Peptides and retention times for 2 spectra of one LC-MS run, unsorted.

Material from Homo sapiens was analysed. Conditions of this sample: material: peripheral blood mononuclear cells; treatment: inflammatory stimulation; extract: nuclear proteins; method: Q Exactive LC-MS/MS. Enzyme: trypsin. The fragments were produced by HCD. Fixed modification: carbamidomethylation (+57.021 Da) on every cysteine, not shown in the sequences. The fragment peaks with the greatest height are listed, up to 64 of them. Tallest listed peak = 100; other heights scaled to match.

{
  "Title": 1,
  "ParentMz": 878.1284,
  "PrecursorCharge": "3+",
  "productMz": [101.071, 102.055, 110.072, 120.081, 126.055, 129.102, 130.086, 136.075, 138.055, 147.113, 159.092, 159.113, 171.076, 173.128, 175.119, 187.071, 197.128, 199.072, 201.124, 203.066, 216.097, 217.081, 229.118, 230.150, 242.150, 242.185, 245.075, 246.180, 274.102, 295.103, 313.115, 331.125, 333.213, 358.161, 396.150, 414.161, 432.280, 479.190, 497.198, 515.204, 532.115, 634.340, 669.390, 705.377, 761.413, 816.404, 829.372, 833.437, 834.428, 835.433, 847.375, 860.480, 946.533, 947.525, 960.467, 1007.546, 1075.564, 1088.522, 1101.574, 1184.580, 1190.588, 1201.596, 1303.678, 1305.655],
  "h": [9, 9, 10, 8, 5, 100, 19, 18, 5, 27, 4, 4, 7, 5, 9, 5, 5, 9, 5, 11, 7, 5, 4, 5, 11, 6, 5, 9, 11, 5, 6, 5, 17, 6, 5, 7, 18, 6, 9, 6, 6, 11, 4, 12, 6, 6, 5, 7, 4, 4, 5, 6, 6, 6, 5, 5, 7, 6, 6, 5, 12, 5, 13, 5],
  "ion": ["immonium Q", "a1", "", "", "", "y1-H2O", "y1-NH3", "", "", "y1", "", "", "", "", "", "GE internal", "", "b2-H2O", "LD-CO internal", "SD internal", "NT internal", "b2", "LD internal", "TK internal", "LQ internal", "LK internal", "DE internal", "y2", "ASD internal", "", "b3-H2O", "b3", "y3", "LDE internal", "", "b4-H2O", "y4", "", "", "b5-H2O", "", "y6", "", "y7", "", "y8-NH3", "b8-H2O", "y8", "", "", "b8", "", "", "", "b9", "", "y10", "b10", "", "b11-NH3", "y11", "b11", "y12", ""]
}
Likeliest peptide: ESNTTKGELQLKLDELQASDVSVK
Confidence in the match: 99%
Eluted at 104.0 min

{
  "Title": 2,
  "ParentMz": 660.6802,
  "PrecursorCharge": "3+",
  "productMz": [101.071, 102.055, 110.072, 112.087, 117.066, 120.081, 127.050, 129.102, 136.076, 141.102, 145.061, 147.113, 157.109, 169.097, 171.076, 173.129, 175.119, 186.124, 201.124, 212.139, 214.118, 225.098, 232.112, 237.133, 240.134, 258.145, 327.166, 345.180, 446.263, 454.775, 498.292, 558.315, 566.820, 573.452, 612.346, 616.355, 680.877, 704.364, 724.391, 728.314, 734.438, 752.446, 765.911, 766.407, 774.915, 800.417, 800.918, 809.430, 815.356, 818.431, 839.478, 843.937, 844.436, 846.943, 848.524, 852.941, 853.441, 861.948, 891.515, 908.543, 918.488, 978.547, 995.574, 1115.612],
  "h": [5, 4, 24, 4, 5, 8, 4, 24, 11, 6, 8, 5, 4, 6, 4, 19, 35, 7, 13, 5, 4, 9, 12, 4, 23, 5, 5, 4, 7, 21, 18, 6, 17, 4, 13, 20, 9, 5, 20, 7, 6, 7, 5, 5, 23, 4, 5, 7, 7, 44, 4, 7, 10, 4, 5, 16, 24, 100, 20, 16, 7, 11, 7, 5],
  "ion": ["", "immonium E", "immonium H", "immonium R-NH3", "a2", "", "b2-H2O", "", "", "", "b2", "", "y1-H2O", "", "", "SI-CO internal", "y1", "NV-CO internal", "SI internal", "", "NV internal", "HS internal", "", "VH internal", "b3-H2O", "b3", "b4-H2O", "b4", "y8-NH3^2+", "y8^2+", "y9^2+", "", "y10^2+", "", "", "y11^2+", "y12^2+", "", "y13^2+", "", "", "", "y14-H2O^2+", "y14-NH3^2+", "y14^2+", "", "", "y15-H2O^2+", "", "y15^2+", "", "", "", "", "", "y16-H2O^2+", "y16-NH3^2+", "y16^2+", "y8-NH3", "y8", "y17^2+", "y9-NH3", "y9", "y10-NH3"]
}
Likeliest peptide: GSISSTSEVHSPPNVGLRR
Confidence in the match: 99%
Eluted at 18.4 min